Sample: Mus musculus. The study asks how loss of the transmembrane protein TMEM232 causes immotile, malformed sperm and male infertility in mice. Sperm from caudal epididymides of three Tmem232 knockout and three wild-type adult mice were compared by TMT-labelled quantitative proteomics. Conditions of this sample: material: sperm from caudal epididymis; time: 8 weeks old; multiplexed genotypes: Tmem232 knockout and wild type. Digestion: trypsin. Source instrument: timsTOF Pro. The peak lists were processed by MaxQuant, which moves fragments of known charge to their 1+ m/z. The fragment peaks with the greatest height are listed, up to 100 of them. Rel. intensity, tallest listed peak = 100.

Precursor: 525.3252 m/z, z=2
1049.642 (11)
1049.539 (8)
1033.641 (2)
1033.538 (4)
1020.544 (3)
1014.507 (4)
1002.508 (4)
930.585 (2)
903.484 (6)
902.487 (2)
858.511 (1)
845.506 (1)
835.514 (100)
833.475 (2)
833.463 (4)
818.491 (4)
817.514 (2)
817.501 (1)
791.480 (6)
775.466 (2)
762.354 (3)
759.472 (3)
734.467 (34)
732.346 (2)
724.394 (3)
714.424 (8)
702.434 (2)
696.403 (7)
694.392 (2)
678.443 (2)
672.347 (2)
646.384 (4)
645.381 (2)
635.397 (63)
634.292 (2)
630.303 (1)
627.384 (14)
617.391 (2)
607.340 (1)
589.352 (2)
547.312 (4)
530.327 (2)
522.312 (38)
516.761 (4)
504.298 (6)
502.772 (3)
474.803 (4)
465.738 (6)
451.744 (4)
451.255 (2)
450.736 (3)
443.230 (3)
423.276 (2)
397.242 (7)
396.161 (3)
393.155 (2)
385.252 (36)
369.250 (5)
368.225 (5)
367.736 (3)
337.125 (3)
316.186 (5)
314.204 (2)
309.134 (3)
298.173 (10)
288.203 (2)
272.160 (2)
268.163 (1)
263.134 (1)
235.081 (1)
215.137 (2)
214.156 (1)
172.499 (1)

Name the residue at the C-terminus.
Arginine [R].

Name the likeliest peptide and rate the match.
TLTVLHPLR
Certainty: 0.99

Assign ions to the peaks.
215.137 -> b2, 288.203 -> y2, 298.173 -> b3-H2O, 316.186 -> b3, 367.736 -> y6++, 368.225 -> y3-NH3, 385.252 -> y3, 397.242 -> b4-H2O, 474.803 -> y8++, 522.312 -> y4, 635.397 -> y5, 734.467 -> y6, 817.501 -> y7-H2O, 818.491 -> y7-NH3, 835.514 -> y7, 930.585 -> y8-H2O, 1049.642 -> precursor